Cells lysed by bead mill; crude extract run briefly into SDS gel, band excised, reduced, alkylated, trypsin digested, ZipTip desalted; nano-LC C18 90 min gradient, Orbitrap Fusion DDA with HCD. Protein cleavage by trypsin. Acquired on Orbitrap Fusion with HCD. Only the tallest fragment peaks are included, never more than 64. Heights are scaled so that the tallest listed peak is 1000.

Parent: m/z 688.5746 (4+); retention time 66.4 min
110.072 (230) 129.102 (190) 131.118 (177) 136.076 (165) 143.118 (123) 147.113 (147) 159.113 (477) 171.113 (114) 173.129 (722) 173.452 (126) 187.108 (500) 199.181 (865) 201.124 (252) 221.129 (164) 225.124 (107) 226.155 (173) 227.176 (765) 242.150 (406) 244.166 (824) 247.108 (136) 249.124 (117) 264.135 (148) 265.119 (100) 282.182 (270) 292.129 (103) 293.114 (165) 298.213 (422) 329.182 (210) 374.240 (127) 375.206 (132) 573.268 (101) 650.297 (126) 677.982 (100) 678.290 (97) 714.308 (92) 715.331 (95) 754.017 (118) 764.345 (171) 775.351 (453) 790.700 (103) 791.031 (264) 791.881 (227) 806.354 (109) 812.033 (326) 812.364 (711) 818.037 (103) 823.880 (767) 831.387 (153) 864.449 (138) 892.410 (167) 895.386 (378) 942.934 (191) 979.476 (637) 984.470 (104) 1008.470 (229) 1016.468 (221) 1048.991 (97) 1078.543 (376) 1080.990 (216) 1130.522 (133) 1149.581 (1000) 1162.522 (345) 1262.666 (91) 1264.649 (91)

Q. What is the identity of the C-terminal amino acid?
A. K = lysine.

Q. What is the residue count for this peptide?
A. A total of 22 residues.

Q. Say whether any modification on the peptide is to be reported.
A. Yes (oxidation on M18).

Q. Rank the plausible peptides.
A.
- VSIQYEFTHPFEQHLMNM[Oxidation]QMPK (very likely, 85%)
- VSIQYEFTHPFEQHLMNMQM[Oxidation]PK (long shot, 10%)
Positional isomers that this scan does not fully resolve.

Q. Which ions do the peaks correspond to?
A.
immonium H	110.072
y1-H2O	129.102
immonium Y	136.076
y1	147.113
a2	159.113
b2	187.108
y2-H2O	226.155
y2	244.166
b3-H2O	282.182
internal SIQ	329.182
y3	375.206
y9++	573.268
y5	650.297
y16+++	677.982
y6	764.345
y12++	775.351
y13-CH4SO++	791.881
y19+++	818.037
y13++	823.880
y7-CH4SO	831.387
y14++	892.410
y7	895.386
y15++	942.934
y16-CH4SO++	984.470
y8	1008.470
y16++	1016.468
y17-CH4SO++	1048.991
y17++	1080.990
y18-CH4SO++	1130.522
y18++	1162.522

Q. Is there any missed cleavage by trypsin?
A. Missed sites: 0.